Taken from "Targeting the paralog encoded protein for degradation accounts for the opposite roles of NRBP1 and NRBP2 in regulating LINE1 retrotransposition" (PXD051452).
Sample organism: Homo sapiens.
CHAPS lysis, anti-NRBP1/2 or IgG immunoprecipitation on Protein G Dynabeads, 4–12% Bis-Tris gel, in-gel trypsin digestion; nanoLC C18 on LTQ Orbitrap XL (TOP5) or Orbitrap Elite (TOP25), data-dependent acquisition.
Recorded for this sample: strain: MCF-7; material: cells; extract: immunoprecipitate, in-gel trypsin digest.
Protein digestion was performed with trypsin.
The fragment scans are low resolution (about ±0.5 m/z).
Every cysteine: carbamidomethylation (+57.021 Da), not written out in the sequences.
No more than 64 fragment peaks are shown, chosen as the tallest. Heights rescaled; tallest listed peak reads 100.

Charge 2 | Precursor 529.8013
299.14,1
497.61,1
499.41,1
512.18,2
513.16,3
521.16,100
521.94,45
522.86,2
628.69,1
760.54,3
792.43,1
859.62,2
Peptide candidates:
  QAVTNLKER | 0.90
Modifications: none | Theoretical neutral mass: 1057.5880 Da | Backbone bonds with an ion: 1 of 8 | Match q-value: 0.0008 | Species: Homo sapiens | Observed mass: 1057.588 Da | Order not shown by the fragments: Q1-V3, T4-R9
Fragment matches: 521.16 [precursor-18^2]; 760.54 [y6]